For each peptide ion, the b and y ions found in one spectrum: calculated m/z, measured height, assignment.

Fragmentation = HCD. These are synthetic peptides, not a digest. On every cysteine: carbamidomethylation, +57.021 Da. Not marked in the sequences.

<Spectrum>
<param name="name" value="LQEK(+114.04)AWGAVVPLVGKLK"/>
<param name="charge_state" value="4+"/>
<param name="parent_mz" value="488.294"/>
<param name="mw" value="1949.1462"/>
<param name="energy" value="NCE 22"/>
<Mz>540.8606 754.5186 435.7271 377.7629 684.3675 633.9003 422.9359 544.3817 512.3499 570.3418 242.1499 445.3133 476.8313 598.8248 427.2971 342.6874 549.2905 464.2378 371.1925 499.7563 613.0280 360.9095 647.3511 657.4658 669.4188 853.5870 870.4468 272.6945 307.1689 527.3276 703.8932 147.1128 341.9023 446.6150 998.5054 927.4683 1097.5739</Mz>
<intensity>999 390 310 300 230 210 180 170 160 160 150 140 140 140 120 100 90 70 50 50 50 40 40 40 40 40 40 30 30 30 30 20 20 20 20 10 10</intensity>
<label>"y11(2+)" "y7" "b6(2+)" "y7(2+)" "b5" "y12(2+)" "y12(3+)" "y5" "y10(2+)" "y15(3+)" "b2" "y4" "y9(2+)" "b10(2+)" "y8(2+)" "b5(2+)" "b9(2+)" "b7(2+)" "b3" "b8(2+)" "y16(3+)" "y11(3+)" "b11(2+)" "y6" "y13(2+)" "y8" "b6" "y5(2+)" "b4(2+)" "y14(3+)" "b12(2+)" "y1" "y10(3+)" "y13(3+)" "b8" "b7" "b9"</label>
</Spectrum>

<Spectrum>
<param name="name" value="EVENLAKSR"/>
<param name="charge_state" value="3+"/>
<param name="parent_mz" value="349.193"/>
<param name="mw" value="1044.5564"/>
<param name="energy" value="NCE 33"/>
<Mz>461.2831 390.2459 262.1510 574.3671 175.1190 287.6872 344.7086 409.2299 688.4100 231.1452 195.6266 229.1183 458.7642 817.4526</Mz>
<intensity>999 519 420 280 210 130 110 110 80 70 20 20 10 10</intensity>
<label>"y4" "y3" "y2" "y5" "y1" "y5(2+)" "y6(2+)" "y7(2+)" "y6" "y4(2+)" "y3(2+)" "b2" "y8(2+)" "y7"</label>
</Spectrum>

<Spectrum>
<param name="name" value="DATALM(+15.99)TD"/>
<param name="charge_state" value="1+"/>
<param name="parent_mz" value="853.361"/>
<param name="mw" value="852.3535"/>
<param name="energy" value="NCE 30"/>
<Mz>359.1561 382.1279 472.2402 495.2119 288.1190 619.2756 187.0713</Mz>
<intensity>999 982 786 360 344 246 115</intensity>
<label>"b4" "y3" "b5" "y4" "b3" "b6" "b2"</label>
</Spectrum>

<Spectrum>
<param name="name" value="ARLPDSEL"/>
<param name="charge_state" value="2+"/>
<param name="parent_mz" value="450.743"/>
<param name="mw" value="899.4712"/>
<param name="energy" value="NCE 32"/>
<Mz>769.3839 553.3093 132.1019 640.3413 341.2296 228.1455 320.6743 277.1583 438.2823</Mz>
<intensity>999 949 739 619 240 200 50 20 20</intensity>
<label>"b7" "b5" "y1" "b6" "b3" "b2" "b6(2+)" "b5(2+)" "b4"</label>
</Spectrum>

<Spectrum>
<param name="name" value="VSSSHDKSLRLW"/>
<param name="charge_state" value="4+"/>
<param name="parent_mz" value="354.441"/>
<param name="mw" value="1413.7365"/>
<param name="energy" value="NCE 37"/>
<Mz>917.5203 674.3984 802.4934 587.3664 474.2823 527.7933 205.0972 318.1812 614.8253 571.3093 1054.5792 459.2638 187.1077</Mz>
<intensity>999 929 829 330 320 310 170 110 90 80 60 40 20</intensity>
<label>"y7" "y5" "y6" "y4" "y3" "y8(2+)" "y1" "y2" "y10(2+)" "y9(2+)" "y8" "y7(2+)" "b2"</label>
</Spectrum>

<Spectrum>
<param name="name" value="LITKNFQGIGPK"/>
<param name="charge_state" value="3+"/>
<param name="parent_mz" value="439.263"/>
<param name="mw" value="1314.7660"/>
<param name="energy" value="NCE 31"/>
<Mz>545.3062 860.4625 301.1870 471.2926 494.7823 746.4196 601.8482 147.1128 227.1754 244.1656 599.3511 988.5574 414.2711 570.3610 717.4294 902.5094 328.2231</Mz>
<intensity>999 979 440 430 410 310 290 200 180 180 160 70 60 20 20 20 10</intensity>
<label>"y10(2+)" "y8" "y3" "y5" "y9(2+)" "y7" "y11(2+)" "y1" "b2" "y2" "y6" "y9" "y4" "b5" "b6" "b8" "b3"</label>
</Spectrum>

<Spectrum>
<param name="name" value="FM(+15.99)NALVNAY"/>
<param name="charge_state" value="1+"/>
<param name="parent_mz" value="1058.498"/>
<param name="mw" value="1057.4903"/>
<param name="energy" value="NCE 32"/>
<Mz>480.1911 409.1540 295.1111 593.2752 692.3436 877.4236 367.1612 253.1183 466.2296 806.3865</Mz>
<intensity>999 519 460 240 70 40 30 20 10 10</intensity>
<label>"b4" "b3" "b2" "b5" "b6" "b8" "y3" "y2" "y4" "b7"</label>
</Spectrum>

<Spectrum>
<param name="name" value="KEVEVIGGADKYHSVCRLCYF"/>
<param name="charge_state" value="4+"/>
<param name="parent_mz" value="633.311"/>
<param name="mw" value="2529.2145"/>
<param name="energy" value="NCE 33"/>
<Mz>585.3243 166.0863 916.9140 486.2558 918.3961 357.2133 973.4560 1104.4965 888.4033 1241.5554 611.6118 258.1448 766.8605 824.3740 621.2814 1404.6188 329.1496 758.3654 698.4083 734.6980 1017.4645 725.3434</Mz>
<intensity>999 918 895 325 232 198 186 186 174 151 116 105 105 105 93 81 70 70 58 58 58 46</intensity>
<label>"b5" "y1" "y15(2+)" "b4" "y6" "b3" "y16(2+)" "y8" "y14(2+)" "y9" "y15(3+)" "b2" "y11(2+)" "y12(2+)" "y9(2+)" "y10" "y2" "y5" "b6" "b19(3+)" "y7" "y18(3+)"</label>
</Spectrum>

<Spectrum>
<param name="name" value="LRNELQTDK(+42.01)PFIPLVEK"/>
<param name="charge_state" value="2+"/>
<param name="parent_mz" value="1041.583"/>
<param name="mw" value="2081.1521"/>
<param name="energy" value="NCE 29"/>
<Mz>585.3607 1497.8060 970.4952 1140.6007 375.2238 276.1554 692.8646 942.5659 147.1128 749.4066 1112.6714 1384.7219 570.8040 754.4206 619.3304 626.3621 698.4447 855.4683</Mz>
<intensity>999 390 270 260 200 160 100 100 90 90 90 90 40 40 30 30 30 30</intensity>
<label>"y5" "b12" "b8" "b9" "y3" "y2" "b11(2+)" "y8" "y1" "b12(2+)" "y9" "b11" "b9(2+)" "b6" "b10(2+)" "b5" "y6" "b7"</label>
</Spectrum>